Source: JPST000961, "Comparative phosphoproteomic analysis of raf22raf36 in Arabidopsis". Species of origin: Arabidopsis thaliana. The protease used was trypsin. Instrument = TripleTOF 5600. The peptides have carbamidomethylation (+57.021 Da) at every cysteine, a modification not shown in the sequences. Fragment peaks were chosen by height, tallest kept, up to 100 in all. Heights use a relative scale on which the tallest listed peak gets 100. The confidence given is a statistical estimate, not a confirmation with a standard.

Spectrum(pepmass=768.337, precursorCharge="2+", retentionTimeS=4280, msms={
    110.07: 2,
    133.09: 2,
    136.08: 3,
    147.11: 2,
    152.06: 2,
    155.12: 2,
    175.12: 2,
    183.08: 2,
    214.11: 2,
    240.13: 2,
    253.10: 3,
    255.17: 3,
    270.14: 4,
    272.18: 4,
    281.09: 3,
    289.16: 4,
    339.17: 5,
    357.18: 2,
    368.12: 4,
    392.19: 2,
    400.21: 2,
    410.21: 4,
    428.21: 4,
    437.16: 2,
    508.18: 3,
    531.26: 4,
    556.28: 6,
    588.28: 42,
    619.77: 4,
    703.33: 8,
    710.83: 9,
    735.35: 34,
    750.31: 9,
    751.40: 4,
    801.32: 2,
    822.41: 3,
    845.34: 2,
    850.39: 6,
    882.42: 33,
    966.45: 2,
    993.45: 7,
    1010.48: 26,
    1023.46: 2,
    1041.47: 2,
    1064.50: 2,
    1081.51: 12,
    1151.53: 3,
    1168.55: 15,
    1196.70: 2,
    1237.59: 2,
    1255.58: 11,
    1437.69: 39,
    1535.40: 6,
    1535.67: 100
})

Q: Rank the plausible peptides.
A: S(ph)ISSAQFFGNQNR
Chance of being right: 99%
Other possibilities: none found

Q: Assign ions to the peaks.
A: 1535.67 [p], 588.28 [y5], 735.35 [y6], 882.42 [y7], 1010.48 [y8], 1168.55 [y10], 1081.51 [y9], 1255.58 [y11], 703.33 [b7-H3PO4], 993.45 [y8-NH3], 556.28 [b6-H3PO4], 289.16 [y2], 368.12 [b3], 428.21 [b5-H3PO4], 531.26 [y4], 619.77 [y11-NH3^2+], 253.10 [a2], 281.09 [b2], 508.18 [b5-H2O], 1151.53 [y10-NH3], 175.12 [y1], 357.18 [b4-H3PO4], 801.32 [b7], 1237.59 [y11-H2O], 1064.50 [y9-NH3]